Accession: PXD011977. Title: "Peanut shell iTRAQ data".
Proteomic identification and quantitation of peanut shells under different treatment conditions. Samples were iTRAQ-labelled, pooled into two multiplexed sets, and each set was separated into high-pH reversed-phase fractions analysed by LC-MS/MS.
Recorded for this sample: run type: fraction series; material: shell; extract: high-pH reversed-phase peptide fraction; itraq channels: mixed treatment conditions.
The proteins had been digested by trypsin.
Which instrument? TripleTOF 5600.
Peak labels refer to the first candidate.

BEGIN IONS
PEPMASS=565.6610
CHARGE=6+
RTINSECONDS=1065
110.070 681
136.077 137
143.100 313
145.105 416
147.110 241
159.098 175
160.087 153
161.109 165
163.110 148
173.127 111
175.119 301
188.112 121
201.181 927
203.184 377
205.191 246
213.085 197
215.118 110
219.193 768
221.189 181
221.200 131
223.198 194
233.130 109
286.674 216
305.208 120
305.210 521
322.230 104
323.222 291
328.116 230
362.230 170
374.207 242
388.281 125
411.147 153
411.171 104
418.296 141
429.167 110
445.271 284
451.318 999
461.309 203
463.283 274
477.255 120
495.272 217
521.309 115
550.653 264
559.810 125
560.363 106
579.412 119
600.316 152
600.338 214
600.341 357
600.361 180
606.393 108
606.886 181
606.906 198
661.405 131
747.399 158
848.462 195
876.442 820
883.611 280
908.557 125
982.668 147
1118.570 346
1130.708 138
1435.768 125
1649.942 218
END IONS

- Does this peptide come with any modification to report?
  Yes. To be listed: an iTRAQ 8-plex tag on the N-terminus, an iTRAQ 8-plex tag on K9, an iTRAQ 8-plex tag on K18 and an iTRAQ 8-plex tag on K19.

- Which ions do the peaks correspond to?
  451.318 (y1 +K[iTRAQ8plex]) | 883.611 (y2 +K[iTRAQ8plex]) | 982.668 (y3 +V) | 606.886 (y5++ +TE) | 362.230 (b1 +[iTRAQ8plex]-G) | 463.283 (b2 +T) | 600.341 (b3 +H) | 747.399 (b4 +F) | 374.207 (b4++) | 876.442 (b5 +E) | 495.272 (b6++ +I) | 1118.570 (b7 +E) | 1649.942 (b9 +VK[iTRAQ8plex]) | 550.653 (b9+++) | 445.271 (b2-H2O) | 600.316 (b8-H2O++) | 110.070 (immonium H) | 305.210 (tag ion)

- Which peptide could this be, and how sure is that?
  [iTRAQ8plex]-GTHFEIEVK[iTRAQ8plex]PDDTVTEVK[iTRAQ8plex]K[iTRAQ8plex] - 99%